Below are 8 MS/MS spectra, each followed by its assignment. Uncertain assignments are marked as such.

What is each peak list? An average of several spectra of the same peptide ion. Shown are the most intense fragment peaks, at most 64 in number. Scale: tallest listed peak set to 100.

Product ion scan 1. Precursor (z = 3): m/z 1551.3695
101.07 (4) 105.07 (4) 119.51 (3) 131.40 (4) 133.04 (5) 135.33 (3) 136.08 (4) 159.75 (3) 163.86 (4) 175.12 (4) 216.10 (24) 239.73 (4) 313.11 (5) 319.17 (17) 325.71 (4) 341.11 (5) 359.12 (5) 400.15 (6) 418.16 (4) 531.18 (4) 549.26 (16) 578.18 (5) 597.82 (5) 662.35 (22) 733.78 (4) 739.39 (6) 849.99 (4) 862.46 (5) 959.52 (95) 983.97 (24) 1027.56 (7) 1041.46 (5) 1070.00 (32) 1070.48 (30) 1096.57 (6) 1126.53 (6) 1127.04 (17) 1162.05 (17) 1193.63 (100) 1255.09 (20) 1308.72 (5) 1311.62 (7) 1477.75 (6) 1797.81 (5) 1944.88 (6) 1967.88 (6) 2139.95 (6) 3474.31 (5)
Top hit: SQSDC[Carbamidomethyl]SVN[Deamidated]YGLNEYANNIIWAIGDAC[Carbamidomethyl]EENGLPHPTVITESGR - unlikely; or SQSDC[Carbamidomethyl]SVNYGLN[Deamidated]EYANNIIWAIGDAC[Carbamidomethyl]EENGLPHPTVITESGR - unlikely; or SQSDC[Carbamidomethyl]SVNYGLNEYAN[Deamidated]NIIWAIGDAC[Carbamidomethyl]EENGLPHPTVITESGR - unlikely; or SQSDC[Carbamidomethyl]SVNYGLNEYANN[Deamidated]IIWAIGDAC[Carbamidomethyl]EENGLPHPTVITESGR - unlikely
The fragments leave the site open.
Species: Escherichia coli
Labelled peaks for the first candidate:
175.12  y1+
319.17  y3+
549.26  y5+
662.35  y6+
862.46  y8+
959.52  y9+
1096.57  y10+
1193.63  y11+
1477.75  y14+
739.39  y14++
983.97  y18++
1041.46  y19++
1070.00  y20++
1126.53  y21++
1162.05  y22++
1255.09  y23++
1311.62  y24++
1944.88  y35++
216.10  b2+
418.16  b4+
578.18  b5+
400.15  b4-H2O+
101.07  Q immonium
133.04  C(cam) immonium
136.08  Y immonium
1070.48  y20++ 13C

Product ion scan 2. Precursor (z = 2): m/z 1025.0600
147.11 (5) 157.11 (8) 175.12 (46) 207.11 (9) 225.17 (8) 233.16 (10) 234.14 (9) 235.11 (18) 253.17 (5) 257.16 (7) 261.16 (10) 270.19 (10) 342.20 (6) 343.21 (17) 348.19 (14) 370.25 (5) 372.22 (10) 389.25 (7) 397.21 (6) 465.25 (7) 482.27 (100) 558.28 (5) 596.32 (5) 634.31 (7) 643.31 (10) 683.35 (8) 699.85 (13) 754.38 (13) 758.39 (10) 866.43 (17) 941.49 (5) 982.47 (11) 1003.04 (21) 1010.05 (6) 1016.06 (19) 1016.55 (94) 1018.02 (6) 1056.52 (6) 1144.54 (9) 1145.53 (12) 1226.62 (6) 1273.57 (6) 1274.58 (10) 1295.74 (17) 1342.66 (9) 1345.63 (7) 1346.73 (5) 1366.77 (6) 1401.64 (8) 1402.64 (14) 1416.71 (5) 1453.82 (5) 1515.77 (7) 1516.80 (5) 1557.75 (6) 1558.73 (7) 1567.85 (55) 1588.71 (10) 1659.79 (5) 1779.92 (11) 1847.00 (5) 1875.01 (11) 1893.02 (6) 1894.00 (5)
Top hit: RLPDNSAPYTSTIVFLVR - confident
Explained intensity: 63%
Species: Escherichia coli
Labelled peaks:
175.12  y1+
1295.74  y11+
1366.77  y12+
1453.82  y13+
1567.85  y14+
1779.92  y16+
1893.02  y17+
270.19  b2+
482.27  b4+
596.32  b5+
683.35  b6+
754.38  b7+
558.28  b10++
1416.71  b13+
1515.77  b14+
758.39  b14++
1875.01  b17+
157.11  y1-H2O+
257.16  y2-NH3+
370.25  y3-NH3+
253.17  b2-NH3+
465.25  b4-NH3+
643.31  b12-H2O++
699.85  b13-H2O++
1847.00  a17+
1016.06  precursor-H2O++
1016.55  precursor-NH3++
233.16  internal FL-CO
261.16  internal FL
1894.00  y17+ 13C

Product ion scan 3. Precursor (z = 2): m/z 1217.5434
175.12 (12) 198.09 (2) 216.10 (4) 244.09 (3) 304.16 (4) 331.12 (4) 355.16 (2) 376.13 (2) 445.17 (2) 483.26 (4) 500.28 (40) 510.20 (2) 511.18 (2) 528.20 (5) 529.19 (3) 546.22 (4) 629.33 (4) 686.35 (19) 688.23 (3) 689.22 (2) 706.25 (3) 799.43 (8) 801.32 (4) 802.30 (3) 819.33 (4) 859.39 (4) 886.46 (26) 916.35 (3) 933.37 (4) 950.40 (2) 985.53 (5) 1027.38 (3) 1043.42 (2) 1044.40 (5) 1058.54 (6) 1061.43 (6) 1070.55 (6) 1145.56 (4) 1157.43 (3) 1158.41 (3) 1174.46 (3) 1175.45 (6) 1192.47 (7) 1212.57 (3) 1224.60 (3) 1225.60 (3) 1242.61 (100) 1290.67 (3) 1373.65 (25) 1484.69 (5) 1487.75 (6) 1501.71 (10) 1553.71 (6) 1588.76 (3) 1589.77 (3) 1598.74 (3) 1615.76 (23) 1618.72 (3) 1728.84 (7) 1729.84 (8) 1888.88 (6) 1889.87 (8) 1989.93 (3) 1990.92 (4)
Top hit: SN[Deamidated]QNTC[Carbamidomethyl]INQMPC[Carbamidomethyl]VSLGEPVER - probable
Explained intensity: 87%
Species: Escherichia coli
Labelled peaks:
175.12  y1+
304.16  y2+
500.28  y4+
629.33  y5+
686.35  y6+
799.43  y7+
886.46  y8+
985.53  y9+
1145.56  y10+
1242.61  y11+
1373.65  y12+
1501.71  y13+
1615.76  y14+
1728.84  y15+
1888.88  y16+
1989.93  y17+
331.12  b3+
445.17  b4+
546.22  b5+
706.25  b6+
819.33  b7+
933.37  b8+
1061.43  b9+
1192.47  b10+
483.26  y4-NH3+
1224.60  y11-H2O+
1225.60  y11-NH3+
1484.69  y13-NH3+
1598.74  y14-NH3+
528.20  b5-H2O+
529.19  b5-NH3+
688.23  b6-H2O+
689.22  b6-NH3+
801.32  b7-H2O+
802.30  b7-NH3+
916.35  b8-NH3+
1043.42  b9-H2O+
1044.40  b9-NH3+
1174.46  b10-H2O+
1175.45  b10-NH3+
198.09  internal NT-H2O
216.10  internal NT
244.09  internal N[Deamidated]Q
376.13  internal NTC[Carbamidomethyl]
1729.84  y15+ 13C
1889.87  y16+ 13C
1990.92  y17+ 13C

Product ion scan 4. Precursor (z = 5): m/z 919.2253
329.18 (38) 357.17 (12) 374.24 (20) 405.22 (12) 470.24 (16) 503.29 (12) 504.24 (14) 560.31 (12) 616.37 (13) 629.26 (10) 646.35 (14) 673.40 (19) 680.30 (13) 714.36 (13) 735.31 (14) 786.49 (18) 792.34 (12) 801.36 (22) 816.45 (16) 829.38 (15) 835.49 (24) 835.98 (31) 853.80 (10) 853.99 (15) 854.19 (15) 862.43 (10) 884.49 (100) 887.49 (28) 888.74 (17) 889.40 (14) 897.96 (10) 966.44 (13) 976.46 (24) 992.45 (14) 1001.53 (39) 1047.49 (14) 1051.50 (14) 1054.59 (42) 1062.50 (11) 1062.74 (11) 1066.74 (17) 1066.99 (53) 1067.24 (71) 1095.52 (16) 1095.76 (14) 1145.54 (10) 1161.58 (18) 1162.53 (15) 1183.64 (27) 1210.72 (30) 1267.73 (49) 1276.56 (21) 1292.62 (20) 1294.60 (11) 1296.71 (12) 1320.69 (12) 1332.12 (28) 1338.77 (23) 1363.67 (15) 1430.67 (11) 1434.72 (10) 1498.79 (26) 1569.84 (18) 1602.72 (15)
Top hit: SQLPGMVEDAMKGDIDLEPFVTHTM[Oxidation]SLDEINDAFDLMHEGK - unlikely; or SQLPGMVEDAM[Oxidation]KGDIDLEPFVTHTMSLDEINDAFDLMHEGK - unlikely; or SQLPGM[Oxidation]VEDAMKGDIDLEPFVTHTMSLDEINDAFDLMHEGK - unlikely
The fragments leave the site open.
Labelled peaks for the first candidate:
470.24  y4+
714.36  y6+
829.38  y7+
976.46  y8+
1047.49  y9+
1276.56  y11+
1332.12  y23++
329.18  b3+

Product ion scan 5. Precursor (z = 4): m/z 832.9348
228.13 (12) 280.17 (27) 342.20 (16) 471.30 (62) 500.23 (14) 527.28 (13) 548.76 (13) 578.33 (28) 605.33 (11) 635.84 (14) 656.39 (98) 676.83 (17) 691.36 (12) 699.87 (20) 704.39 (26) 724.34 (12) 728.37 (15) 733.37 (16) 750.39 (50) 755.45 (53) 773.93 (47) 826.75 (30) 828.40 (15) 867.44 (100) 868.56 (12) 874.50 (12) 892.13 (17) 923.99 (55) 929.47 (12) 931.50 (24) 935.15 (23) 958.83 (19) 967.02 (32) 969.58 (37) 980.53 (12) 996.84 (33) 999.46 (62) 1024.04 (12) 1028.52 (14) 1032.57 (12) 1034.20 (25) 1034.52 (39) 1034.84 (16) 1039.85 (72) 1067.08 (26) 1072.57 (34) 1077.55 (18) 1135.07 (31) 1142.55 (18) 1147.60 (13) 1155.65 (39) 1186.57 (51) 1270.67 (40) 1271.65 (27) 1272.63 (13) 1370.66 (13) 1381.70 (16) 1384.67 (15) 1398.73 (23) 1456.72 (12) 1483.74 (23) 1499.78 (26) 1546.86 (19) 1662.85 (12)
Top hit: SQTVHFQGN[Deamidated]PVTVAN[Deamidated]SIPQAGSKAQTFTLVAK - possible
Labelled peaks:
1546.86  y15+
773.93  y15++
931.50  y18++
967.02  y19++
1067.08  y21++
828.40  b7+

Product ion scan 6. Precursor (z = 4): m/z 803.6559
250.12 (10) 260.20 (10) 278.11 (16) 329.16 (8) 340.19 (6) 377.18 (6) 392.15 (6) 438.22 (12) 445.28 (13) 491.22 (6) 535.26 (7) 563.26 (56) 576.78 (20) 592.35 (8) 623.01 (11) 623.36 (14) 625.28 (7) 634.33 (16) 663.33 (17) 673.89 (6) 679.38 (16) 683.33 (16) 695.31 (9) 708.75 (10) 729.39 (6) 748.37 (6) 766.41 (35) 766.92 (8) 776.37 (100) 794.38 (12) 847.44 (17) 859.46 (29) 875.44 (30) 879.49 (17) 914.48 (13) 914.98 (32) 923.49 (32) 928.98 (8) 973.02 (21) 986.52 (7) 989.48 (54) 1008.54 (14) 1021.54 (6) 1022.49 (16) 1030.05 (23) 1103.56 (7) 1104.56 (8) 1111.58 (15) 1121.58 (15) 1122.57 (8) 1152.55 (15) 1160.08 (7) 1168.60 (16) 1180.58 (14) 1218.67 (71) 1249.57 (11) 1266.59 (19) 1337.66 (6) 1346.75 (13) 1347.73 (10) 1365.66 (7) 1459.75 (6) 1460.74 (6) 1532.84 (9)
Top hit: RGDYAVNVNYNVQN[Deamidated]AGEKPLEISSFGQLK - probable; or RGDYAVNVNYN[Deamidated]VQNAGEKPLEISSFGQLK - unlikely
The fragments leave the site open.
Explained intensity: 67%
Species: Escherichia coli
Labelled peaks for the first candidate:
260.20  y2+
445.28  y4+
592.35  y5+
679.38  y6+
340.19  y6++
766.41  y7+
879.49  y8+
1008.54  y9+
1218.67  y11+
673.89  y12++
1532.84  y14+
766.92  y14++
329.16  b3+
563.26  b5+
776.37  b7+
875.44  b8+
438.22  b8++
989.48  b9+
1152.55  b10+
576.78  b10++
1266.59  b11+
1365.66  b12+
683.33  b12++
1022.49  b28+++
914.98  y17-H2O++
1021.54  y19-H2O++
1103.56  y20-NH3++
1160.08  y21-H2O++
625.28  b11-NH3++
535.26  a5+
748.37  a7+
847.44  a8+
1337.66  a12+
250.12  internal NY-CO
278.11  internal NY
377.18  internal VNY
392.15  internal NYN
491.22  internal NVNY

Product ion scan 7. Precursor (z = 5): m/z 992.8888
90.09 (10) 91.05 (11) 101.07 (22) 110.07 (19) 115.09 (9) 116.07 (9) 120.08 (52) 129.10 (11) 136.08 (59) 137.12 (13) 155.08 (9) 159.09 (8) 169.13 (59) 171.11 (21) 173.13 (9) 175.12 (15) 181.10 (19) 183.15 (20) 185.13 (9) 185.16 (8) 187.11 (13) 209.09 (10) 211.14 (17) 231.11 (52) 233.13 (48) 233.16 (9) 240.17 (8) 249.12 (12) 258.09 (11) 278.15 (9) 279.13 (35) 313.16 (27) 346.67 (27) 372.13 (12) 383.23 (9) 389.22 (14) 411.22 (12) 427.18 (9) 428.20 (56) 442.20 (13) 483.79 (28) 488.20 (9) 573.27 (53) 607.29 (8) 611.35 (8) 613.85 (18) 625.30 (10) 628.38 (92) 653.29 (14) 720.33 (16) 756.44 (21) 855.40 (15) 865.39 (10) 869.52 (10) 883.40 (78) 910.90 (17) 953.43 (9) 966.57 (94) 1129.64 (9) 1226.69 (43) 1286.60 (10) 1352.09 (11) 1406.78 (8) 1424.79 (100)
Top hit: RFMSTAM[Oxidation]FYPCNYGYINHTLSLDGDPVDVLVPTPYPLQPGSVIR - possible; or RFM[Oxidation]STAMFYPCNYGYINHTLSLDGDPVDVLVPTPYPLQPGSVIR - unlikely
The fragments leave the site open.
Labelled peaks for the first candidate:
175.12  y1+
628.38  y6+
756.44  y7+
869.52  y8+
966.57  y9+
483.79  y9++
1129.64  y10+
1226.69  y11+
613.85  y11++
1424.79  y13+
611.35  y6-NH3+
1406.78  y13-H2O+
411.22  internal PVDV
427.18  internal DPVD
101.07  Q immonium
110.07  H immonium
120.08  F immonium
136.08  Y immonium

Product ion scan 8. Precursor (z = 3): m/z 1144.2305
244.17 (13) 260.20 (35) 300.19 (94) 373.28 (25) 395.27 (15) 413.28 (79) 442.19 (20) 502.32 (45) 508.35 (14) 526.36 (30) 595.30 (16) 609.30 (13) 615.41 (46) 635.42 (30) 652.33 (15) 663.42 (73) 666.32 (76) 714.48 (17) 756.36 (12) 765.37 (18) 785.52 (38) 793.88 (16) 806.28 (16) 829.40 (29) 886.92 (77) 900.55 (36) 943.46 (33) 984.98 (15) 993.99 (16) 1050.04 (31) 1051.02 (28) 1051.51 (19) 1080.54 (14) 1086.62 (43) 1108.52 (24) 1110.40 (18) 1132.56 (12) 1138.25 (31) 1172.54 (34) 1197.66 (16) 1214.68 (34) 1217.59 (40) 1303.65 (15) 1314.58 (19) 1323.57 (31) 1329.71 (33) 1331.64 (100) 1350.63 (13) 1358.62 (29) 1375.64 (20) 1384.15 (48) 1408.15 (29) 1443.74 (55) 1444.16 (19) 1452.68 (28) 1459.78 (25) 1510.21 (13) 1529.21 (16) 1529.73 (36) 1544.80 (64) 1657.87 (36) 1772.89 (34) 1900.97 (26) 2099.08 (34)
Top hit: SIVLLHPC[Carbamidomethyl]C[Carbamidomethyl]HNPTGADLTN[Deamidated]DQWDAVIEILK - confident
Explained intensity: 64%
Species: Escherichia coli
Labelled peaks:
260.20  y2+
373.28  y3+
502.32  y4+
615.41  y5+
714.48  y6+
785.52  y7+
900.55  y8+
1086.62  y9+
1214.68  y10+
1329.71  y11+
300.19  b3+
413.28  b4+
526.36  b5+
663.42  b6+
1080.54  b9+
1217.59  b10+
609.30  b10++
1331.64  b11+
666.32  b11++
1529.73  b13+
765.37  b13++
793.88  b14++
829.40  b15++
886.92  b16++
943.46  b17++
993.99  b18++
1051.51  b19++
1197.66  y10-NH3+
1375.64  y24-H2O++
1444.16  y25-H2O++
395.27  b4-H2O+
508.35  b5-H2O+
756.36  b13-H2O++
984.98  b18-H2O++
635.42  a6+
1303.65  a11+
442.19  internal PTGAD

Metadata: The sample under study is from Escherichia coli. Fragmentation type: HCD.